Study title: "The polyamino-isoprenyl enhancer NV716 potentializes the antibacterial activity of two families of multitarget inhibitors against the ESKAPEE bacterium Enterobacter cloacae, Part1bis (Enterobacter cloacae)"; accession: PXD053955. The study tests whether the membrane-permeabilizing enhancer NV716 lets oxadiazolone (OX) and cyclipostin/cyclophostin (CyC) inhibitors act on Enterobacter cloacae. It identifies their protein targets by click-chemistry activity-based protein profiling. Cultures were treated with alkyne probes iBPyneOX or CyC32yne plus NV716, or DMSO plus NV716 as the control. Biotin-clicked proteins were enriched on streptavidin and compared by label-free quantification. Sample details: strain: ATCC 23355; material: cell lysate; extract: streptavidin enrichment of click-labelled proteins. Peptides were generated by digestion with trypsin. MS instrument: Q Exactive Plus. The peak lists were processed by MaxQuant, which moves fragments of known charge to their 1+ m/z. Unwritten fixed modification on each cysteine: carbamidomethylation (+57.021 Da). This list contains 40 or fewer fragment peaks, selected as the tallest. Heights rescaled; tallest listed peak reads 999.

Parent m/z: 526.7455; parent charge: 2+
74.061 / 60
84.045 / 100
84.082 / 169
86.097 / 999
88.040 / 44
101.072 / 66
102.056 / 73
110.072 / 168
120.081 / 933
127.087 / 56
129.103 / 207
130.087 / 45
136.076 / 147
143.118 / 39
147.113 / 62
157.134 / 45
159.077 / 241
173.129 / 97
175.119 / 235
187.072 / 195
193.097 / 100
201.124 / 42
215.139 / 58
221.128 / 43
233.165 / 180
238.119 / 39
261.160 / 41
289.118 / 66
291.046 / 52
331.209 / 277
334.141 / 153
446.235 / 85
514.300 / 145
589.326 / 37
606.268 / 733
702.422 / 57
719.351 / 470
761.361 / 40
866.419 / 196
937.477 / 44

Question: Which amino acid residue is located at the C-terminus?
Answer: Residue: arginine (R).

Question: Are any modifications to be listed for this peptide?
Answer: No, nothing to report.

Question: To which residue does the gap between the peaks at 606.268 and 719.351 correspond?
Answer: Measured gap 113.083 versus residue mass 113.084: a match to leucine or isoleucine (L/I).

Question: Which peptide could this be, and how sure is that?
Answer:
#1 DAFICDGVR: 0.99

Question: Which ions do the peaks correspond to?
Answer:
86.097  imm(L/I)
88.040  a1
120.081  imm(F)
159.077  a2
175.119  y1
187.072  b2
233.165  internal FI-CO
261.160  internal FI
331.209  y3
334.141  b3
446.235  y4
606.268  y5
719.351  y6
866.419  y7